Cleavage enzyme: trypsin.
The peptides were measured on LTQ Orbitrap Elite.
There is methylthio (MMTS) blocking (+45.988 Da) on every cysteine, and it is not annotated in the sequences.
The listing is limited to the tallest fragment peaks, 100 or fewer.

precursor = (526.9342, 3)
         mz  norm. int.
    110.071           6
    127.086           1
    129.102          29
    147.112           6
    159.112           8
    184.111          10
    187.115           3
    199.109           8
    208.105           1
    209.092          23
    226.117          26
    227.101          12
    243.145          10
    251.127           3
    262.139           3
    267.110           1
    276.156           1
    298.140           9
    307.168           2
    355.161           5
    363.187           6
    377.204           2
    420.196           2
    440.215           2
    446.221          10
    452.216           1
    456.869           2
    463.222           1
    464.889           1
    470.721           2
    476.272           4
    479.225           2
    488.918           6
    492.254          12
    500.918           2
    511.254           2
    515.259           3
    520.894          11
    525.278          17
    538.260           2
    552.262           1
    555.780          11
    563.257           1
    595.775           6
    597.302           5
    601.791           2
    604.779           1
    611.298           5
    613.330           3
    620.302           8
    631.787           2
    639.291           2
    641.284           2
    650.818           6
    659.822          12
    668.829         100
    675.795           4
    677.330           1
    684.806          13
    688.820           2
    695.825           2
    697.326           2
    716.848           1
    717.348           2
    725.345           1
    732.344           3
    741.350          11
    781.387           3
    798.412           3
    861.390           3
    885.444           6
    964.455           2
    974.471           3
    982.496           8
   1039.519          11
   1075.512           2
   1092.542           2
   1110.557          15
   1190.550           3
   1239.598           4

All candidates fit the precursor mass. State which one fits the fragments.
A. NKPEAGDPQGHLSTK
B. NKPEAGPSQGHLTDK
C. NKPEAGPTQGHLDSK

Answer: B (NKPEAGPSQGHLTDK). Count the b and y ions that match: 11 for A, 20 for B and 12 for C.

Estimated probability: 0.99
Peak assignments: 110.07 (Imm-H); 129.10 (y1-H2O); 147.11 (y1); 199.11 (int. PE-CO); 209.09 (int. PE-H2O); 226.12 (b2-NH3); 227.10 (int. PE); 243.15 (b2); 262.14 (y2); 298.14 (int. PEA); 307.17 (y5^2); 355.16 (int. PEAG); 363.19 (y3); 446.22 (b9-H2O^2); 452.22 (b4-NH3); 476.27 (y4); 488.92 (y14^3); 511.25 (y10-H2O^2); 552.26 (b11^2); 555.78 (y11^2); 597.30 (b6); 611.30 (y12-H2O^2); 613.33 (y5); 620.30 (y12^2); 650.82 (b13-NH3^2); 659.82 (y13-H2O^2); 668.83 (y13^2); 677.33 (b7-NH3); 716.85 (b14^2); 717.35 (b14^2+i); 781.39 (b8); 798.41 (y7); 885.44 (y8); 982.50 (y9); 1039.52 (y10); 1092.54 (y11-H2O); 1110.56 (y11); 1239.60 (y12)